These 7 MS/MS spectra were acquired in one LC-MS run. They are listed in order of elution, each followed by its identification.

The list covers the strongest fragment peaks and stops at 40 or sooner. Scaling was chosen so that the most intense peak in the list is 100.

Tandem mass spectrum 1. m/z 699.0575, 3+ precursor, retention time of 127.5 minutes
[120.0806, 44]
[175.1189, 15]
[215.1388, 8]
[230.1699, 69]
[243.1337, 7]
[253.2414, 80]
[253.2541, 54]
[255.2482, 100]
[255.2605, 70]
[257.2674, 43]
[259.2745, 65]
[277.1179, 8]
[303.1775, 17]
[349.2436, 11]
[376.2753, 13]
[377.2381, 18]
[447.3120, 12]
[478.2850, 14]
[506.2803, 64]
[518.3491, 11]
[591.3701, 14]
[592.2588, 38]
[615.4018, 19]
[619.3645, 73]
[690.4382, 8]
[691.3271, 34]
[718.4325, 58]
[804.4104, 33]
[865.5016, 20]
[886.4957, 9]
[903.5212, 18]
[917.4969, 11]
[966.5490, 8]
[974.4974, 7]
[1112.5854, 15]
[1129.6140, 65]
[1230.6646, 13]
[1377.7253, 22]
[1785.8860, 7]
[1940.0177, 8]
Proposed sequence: (tmt)-FELVFTPEGGK(tmt)EQR (almost certain, 99%)
Modifications: a TMT 6/10/11-plex tag on the N-terminus and a TMT 6/10/11-plex tag on K11
Elemental formula: C90[13C]8H153N21[15N]2O27
Calculated mass: 2094.1515 Da
Precursor mass error: -0.4 ppm
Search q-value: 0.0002
Fragment assignments:
[120.0806, 44] [Imm-F]
[175.1189, 15] [y1]
[215.1388, 8] [int EL-CO]
[230.1699, 69] [intact tag]
[243.1337, 7] [int EL]
[253.2414, 80] [unassigned]
[253.2541, 54] [unassigned]
[255.2482, 100] [unassigned]
[255.2605, 70] [unassigned]
[257.2674, 43] [unassigned]
[259.2745, 65] [unassigned]
[277.1179, 8] [unassigned]
[303.1775, 17] [y2]
[349.2436, 11] [a1]
[376.2753, 13] [unassigned]
[377.2381, 18] [b1]
[447.3120, 12] [unassigned]
[478.2850, 14] [a2]
[506.2803, 64] [b2]
[518.3491, 11] [unassigned]
[591.3701, 14] [a3]
[592.2588, 38] [unassigned]
[615.4018, 19] [unassigned]
[619.3645, 73] [b3]
[690.4382, 8] [a4]
[691.3271, 34] [unassigned]
[718.4325, 58] [b4]
[804.4104, 33] [unassigned]
[865.5016, 20] [b5]
[886.4957, 9] [y6-NH3]
[903.5212, 18] [y6]
[917.4969, 11] [unassigned]
[966.5490, 8] [b6]
[974.4974, 7] [unassigned]
[1112.5854, 15] [y8-NH3]
[1129.6140, 65] [y8]
[1230.6646, 13] [y9]
[1377.7253, 22] [y10]
[1785.8860, 7] [unassigned]
[1940.0177, 8] [unassigned]

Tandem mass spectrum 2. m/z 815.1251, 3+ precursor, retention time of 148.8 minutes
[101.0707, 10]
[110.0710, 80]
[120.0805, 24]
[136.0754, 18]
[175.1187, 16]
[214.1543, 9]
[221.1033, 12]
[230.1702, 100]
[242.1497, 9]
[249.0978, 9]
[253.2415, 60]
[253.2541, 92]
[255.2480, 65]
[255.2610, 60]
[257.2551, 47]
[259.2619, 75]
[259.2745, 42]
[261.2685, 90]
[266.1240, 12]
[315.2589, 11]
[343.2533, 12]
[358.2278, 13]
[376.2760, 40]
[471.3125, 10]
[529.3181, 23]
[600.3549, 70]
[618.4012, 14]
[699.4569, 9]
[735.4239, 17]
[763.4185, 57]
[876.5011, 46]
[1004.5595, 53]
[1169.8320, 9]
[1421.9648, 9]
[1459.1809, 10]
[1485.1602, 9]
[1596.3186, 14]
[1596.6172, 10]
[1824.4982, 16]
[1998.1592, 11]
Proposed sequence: (tmt)-QLEYLQHQLSDLQLEK(tmt) (almost certain, 99%)
Modifications: a TMT 6/10/11-plex tag on the N-terminus and a TMT 6/10/11-plex tag on K16
Elemental formula: C104[13C]8H181N25[15N]2O33
Calculated mass: 2442.3524 Da
Precursor mass error: +0.4 ppm
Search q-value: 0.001
Protein: Dynactin 2 (MGAL_10B003874, A0A8B6GFK9)
Residues: 144-159
Fragment assignments:
[101.0707, 10] [Imm-Q]
[110.0710, 80] [Imm-H]
[120.0805, 24] [unassigned]
[136.0754, 18] [Imm-Y]
[175.1187, 16] [unassigned]
[214.1543, 9] [unassigned]
[221.1033, 12] [unassigned]
[230.1702, 100] [intact tag]
[242.1497, 9] [unassigned]
[249.0978, 9] [unassigned]
[253.2415, 60] [unassigned]
[253.2541, 92] [unassigned]
[255.2480, 65] [unassigned]
[255.2610, 60] [unassigned]
[257.2551, 47] [unassigned]
[259.2619, 75] [unassigned]
[259.2745, 42] [unassigned]
[261.2685, 90] [unassigned]
[266.1240, 12] [unassigned]
[315.2589, 11] [unassigned]
[343.2533, 12] [unassigned]
[358.2278, 13] [b1]
[376.2760, 40] [y1]
[471.3125, 10] [b2]
[529.3181, 23] [unassigned]
[600.3549, 70] [b3]
[618.4012, 14] [y3]
[699.4569, 9] [unassigned]
[735.4239, 17] [a4]
[763.4185, 57] [b4]
[876.5011, 46] [b5]
[1004.5595, 53] [b6]
[1169.8320, 9] [unassigned]
[1421.9648, 9] [unassigned]
[1459.1809, 10] [unassigned]
[1485.1602, 9] [unassigned]
[1596.3186, 14] [unassigned]
[1596.6172, 10] [unassigned]
[1824.4982, 16] [unassigned]
[1998.1592, 11] [unassigned]

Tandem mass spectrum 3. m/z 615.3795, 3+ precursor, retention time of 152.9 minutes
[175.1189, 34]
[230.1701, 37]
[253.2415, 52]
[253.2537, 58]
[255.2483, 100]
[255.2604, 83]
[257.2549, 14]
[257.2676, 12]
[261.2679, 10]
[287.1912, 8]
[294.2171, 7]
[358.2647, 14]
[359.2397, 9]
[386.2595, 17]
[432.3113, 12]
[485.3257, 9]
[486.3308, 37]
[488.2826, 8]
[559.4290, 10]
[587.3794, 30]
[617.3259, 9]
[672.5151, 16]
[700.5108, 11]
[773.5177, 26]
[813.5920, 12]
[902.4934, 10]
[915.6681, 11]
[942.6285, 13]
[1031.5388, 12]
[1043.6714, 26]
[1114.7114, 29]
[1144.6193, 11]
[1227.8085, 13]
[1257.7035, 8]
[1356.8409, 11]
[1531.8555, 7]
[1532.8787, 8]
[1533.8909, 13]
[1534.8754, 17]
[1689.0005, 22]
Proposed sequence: (tmt)-K(tmt)IIETAIEELAR (almost certain, 99%)
Modifications: a TMT 6/10/11-plex tag on the N-terminus and a TMT 6/10/11-plex tag on K1
Elemental formula: C77[13C]8H148N18[15N]2O24
Calculated mass: 1843.1184 Da
Precursor mass error: -1.0 ppm
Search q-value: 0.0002
Protein: Metalloendopeptidase (MGAL_10B063362, A0A8B6FLJ4)
Residues: 169-180
Fragment assignments:
[175.1189, 34] [y1]
[230.1701, 37] [intact tag]
[253.2415, 52] [unassigned]
[253.2537, 58] [unassigned]
[255.2483, 100] [unassigned]
[255.2604, 83] [unassigned]
[257.2549, 14] [unassigned]
[257.2676, 12] [unassigned]
[261.2679, 10] [unassigned]
[287.1912, 8] [unassigned]
[294.2171, 7] [b1++]
[358.2647, 14] [unassigned]
[359.2397, 9] [y3]
[386.2595, 17] [unassigned]
[432.3113, 12] [unassigned]
[485.3257, 9] [unassigned]
[486.3308, 37] [unassigned]
[488.2826, 8] [y4]
[559.4290, 10] [a1]
[587.3794, 30] [unassigned]
[617.3259, 9] [y5]
[672.5151, 16] [a2]
[700.5108, 11] [b2]
[773.5177, 26] [unassigned]
[813.5920, 12] [b3]
[902.4934, 10] [y8]
[915.6681, 11] [unassigned]
[942.6285, 13] [b4]
[1031.5388, 12] [y9]
[1043.6714, 26] [unassigned]
[1114.7114, 29] [b6]
[1144.6193, 11] [y10]
[1227.8085, 13] [b7]
[1257.7035, 8] [y11]
[1356.8409, 11] [b8]
[1531.8555, 7] [unassigned]
[1532.8787, 8] [unassigned]
[1533.8909, 13] [unassigned]
[1534.8754, 17] [unassigned]
[1689.0005, 22] [unassigned]

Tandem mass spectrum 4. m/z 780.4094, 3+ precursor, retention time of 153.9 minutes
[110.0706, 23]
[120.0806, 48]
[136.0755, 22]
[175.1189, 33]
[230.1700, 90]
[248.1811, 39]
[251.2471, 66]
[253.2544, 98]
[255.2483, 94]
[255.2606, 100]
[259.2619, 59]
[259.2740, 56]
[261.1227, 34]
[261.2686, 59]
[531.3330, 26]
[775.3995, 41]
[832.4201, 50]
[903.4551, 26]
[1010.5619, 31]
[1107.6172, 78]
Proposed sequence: (tmt)-SLTEDGANTNPYLMTITLR (highly likely, 90%)
Modifications: a TMT 6/10/11-plex tag on the N-terminus
Elemental formula: C98[13C]4H168N25[15N]O34S
Calculated mass: 2338.2042 Da
Precursor mass error: +0.9 ppm
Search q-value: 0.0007
Protein: Protocadherin 4 fat (AM593_06666, A0A3L5TS44)
Residues: 28-46
Fragment assignments:
[110.0706, 23] [unassigned]
[120.0806, 48] [unassigned]
[136.0755, 22] [Imm-Y]
[175.1189, 33] [y1]
[230.1700, 90] [intact tag]
[248.1811, 39] [unassigned]
[251.2471, 66] [unassigned]
[253.2544, 98] [unassigned]
[255.2483, 94] [unassigned]
[255.2606, 100] [unassigned]
[259.2619, 59] [unassigned]
[259.2740, 56] [unassigned]
[261.1227, 34] [unassigned]
[261.2686, 59] [unassigned]
[531.3330, 26] [b3]
[775.3995, 41] [b5]
[832.4201, 50] [b6]
[903.4551, 26] [b7]
[1010.5619, 31] [y8]
[1107.6172, 78] [y9]

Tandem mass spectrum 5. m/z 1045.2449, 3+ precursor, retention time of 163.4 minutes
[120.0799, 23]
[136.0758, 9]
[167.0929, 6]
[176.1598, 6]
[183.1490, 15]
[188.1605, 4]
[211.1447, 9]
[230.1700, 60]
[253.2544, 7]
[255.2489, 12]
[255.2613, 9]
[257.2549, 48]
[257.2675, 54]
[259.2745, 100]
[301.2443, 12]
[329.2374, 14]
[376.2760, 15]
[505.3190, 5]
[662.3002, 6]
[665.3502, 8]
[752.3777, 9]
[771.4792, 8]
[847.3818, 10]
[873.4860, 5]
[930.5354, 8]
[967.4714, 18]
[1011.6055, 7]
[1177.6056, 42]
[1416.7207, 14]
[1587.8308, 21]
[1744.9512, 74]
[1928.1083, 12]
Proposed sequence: (tmt)-VLESITRPIYVEDIVPISQSC(cam)EK(tmt) (highly likely, 90%)
Modifications: a TMT 6/10/11-plex tag on the N-terminus, carbamidomethylation on C21 and a TMT 6/10/11-plex tag on K23
Elemental formula: C134[13C]8H235N31[15N]2O43S
Calculated mass: 3132.7146 Da
Precursor mass error: -0.6 ppm
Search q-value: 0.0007
Fragment assignments:
[120.0799, 23] [unassigned]
[136.0758, 9] [Imm-Y]
[167.0929, 6] [unassigned]
[176.1598, 6] [unassigned]
[183.1490, 15] [unassigned]
[188.1605, 4] [unassigned]
[211.1447, 9] [unassigned]
[230.1700, 60] [intact tag]
[253.2544, 7] [unassigned]
[255.2489, 12] [unassigned]
[255.2613, 9] [unassigned]
[257.2549, 48] [unassigned]
[257.2675, 54] [unassigned]
[259.2745, 100] [unassigned]
[301.2443, 12] [a1]
[329.2374, 14] [b1]
[376.2760, 15] [y1]
[505.3190, 5] [y2]
[662.3002, 6] [unassigned]
[665.3502, 8] [y3]
[752.3777, 9] [y4]
[771.4792, 8] [b5]
[847.3818, 10] [unassigned]
[873.4860, 5] [unassigned]
[930.5354, 8] [unassigned]
[967.4714, 18] [y6]
[1011.6055, 7] [b7-NH3]
[1177.6056, 42] [y8]
[1416.7207, 14] [unassigned]
[1587.8308, 21] [unassigned]
[1744.9512, 74] [b13]
[1928.1083, 12] [unassigned]

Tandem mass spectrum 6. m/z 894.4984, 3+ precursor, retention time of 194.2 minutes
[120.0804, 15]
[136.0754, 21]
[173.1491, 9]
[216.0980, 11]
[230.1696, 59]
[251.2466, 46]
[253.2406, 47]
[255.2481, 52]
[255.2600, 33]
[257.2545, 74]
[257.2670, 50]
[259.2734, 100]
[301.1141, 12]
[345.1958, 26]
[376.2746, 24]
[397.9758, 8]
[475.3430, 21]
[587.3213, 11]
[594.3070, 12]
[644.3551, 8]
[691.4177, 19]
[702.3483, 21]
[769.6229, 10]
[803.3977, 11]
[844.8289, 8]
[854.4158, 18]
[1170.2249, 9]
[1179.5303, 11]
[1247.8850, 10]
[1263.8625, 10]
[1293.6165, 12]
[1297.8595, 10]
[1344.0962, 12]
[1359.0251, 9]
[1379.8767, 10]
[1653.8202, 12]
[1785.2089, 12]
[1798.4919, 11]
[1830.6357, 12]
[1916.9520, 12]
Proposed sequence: (tmt)-DIEDEFSNIK(tmt)DLITDVK(tmt) (highly likely, 90%)
Modifications: a TMT 6/10/11-plex tag on the N-terminus, a TMT 6/10/11-plex tag on K10 and a TMT 6/10/11-plex tag on K17
Elemental formula: C111[13C]12H200N23[15N]3O39
Calculated mass: 2680.4780 Da
Precursor mass error: -1.7 ppm
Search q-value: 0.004
Protein: VWFD domain-containing protein (MGAL_10B091504, A0A8B6F8K3)
Residues: 388-404
Fragment assignments:
[120.0804, 15] [Imm-F]
[136.0754, 21] [unassigned]
[173.1491, 9] [unassigned]
[216.0980, 11] [unassigned]
[230.1696, 59] [intact tag]
[251.2466, 46] [unassigned]
[253.2406, 47] [unassigned]
[255.2481, 52] [unassigned]
[255.2600, 33] [unassigned]
[257.2545, 74] [unassigned]
[257.2670, 50] [unassigned]
[259.2734, 100] [unassigned]
[301.1141, 12] [unassigned]
[345.1958, 26] [b1]
[376.2746, 24] [y1]
[397.9758, 8] [unassigned]
[475.3430, 21] [y2]
[587.3213, 11] [b3]
[594.3070, 12] [unassigned]
[644.3551, 8] [unassigned]
[691.4177, 19] [y4]
[702.3483, 21] [b4]
[769.6229, 10] [unassigned]
[803.3977, 11] [unassigned]
[844.8289, 8] [unassigned]
[854.4158, 18] [unassigned]
[1170.2249, 9] [unassigned]
[1179.5303, 11] [b8]
[1247.8850, 10] [unassigned]
[1263.8625, 10] [unassigned]
[1293.6165, 12] [unassigned]
[1297.8595, 10] [unassigned]
[1344.0962, 12] [unassigned]
[1359.0251, 9] [unassigned]
[1379.8767, 10] [unassigned]
[1653.8202, 12] [unassigned]
[1785.2089, 12] [unassigned]
[1798.4919, 11] [unassigned]
[1830.6357, 12] [unassigned]
[1916.9520, 12] [unassigned]

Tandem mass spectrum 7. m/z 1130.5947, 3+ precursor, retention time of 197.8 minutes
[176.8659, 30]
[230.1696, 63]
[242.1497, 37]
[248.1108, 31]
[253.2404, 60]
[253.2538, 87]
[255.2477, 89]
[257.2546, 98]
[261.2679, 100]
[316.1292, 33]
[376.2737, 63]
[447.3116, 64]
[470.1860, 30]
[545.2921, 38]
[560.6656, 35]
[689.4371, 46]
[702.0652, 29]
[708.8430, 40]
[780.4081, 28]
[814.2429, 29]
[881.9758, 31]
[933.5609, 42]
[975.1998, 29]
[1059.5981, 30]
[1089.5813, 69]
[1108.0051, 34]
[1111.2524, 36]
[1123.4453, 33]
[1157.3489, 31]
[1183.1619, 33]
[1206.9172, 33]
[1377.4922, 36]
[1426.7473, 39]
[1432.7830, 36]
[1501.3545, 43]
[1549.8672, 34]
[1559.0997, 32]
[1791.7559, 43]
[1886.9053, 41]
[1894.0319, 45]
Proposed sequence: (tmt)-EK(tmt)EEDPDDVSNLQLAWEMLELAK(tmt) (highly likely, 90%)
Modifications: a TMT 6/10/11-plex tag on the N-terminus, a TMT 6/10/11-plex tag on K2 and a TMT 6/10/11-plex tag on K23
Elemental formula: C141[13C]12H244N31[15N]3O49S
Calculated mass: 3388.7681 Da
Precursor mass error: -1.7 ppm
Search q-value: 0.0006
Protein: Nuclear autoantigenic sperm protein (MGAL_10B092150, A0A8B6DVF7)
Residues: 265-287
Fragment assignments:
[176.8659, 30] [unassigned]
[230.1696, 63] [intact tag]
[242.1497, 37] [unassigned]
[248.1108, 31] [unassigned]
[253.2404, 60] [unassigned]
[253.2538, 87] [unassigned]
[255.2477, 89] [unassigned]
[257.2546, 98] [unassigned]
[261.2679, 100] [unassigned]
[316.1292, 33] [unassigned]
[376.2737, 63] [y1]
[447.3116, 64] [y2]
[470.1860, 30] [unassigned]
[545.2921, 38] [b5++]
[560.6656, 35] [unassigned]
[689.4371, 46] [y4]
[702.0652, 29] [unassigned]
[708.8430, 40] [b8++]
[780.4081, 28] [unassigned]
[814.2429, 29] [unassigned]
[881.9758, 31] [unassigned]
[933.5609, 42] [y6]
[975.1998, 29] [unassigned]
[1059.5981, 30] [unassigned]
[1089.5813, 69] [b5]
[1108.0051, 34] [unassigned]
[1111.2524, 36] [unassigned]
[1123.4453, 33] [unassigned]
[1157.3489, 31] [unassigned]
[1183.1619, 33] [unassigned]
[1206.9172, 33] [unassigned]
[1377.4922, 36] [unassigned]
[1426.7473, 39] [unassigned]
[1432.7830, 36] [unassigned]
[1501.3545, 43] [unassigned]
[1549.8672, 34] [unassigned]
[1559.0997, 32] [unassigned]
[1791.7559, 43] [unassigned]
[1886.9053, 41] [unassigned]
[1894.0319, 45] [unassigned]

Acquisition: The biological source of the sample is Mytilus galloprovincialis. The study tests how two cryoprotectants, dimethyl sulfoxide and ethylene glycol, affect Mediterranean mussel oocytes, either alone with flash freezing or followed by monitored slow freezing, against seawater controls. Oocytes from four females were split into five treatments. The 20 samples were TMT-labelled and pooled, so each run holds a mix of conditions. Experimental condition: material: oocytes; multiplexed conditions: seawater control, DMSO 1.5 M, ethylene glycol 1.5 M, each cryoprotectant with flash freezing or monitored slow freezing; fraction: 5. Protease for the digest: trypsin. The mass spectrometer was LTQ Orbitrap Elite.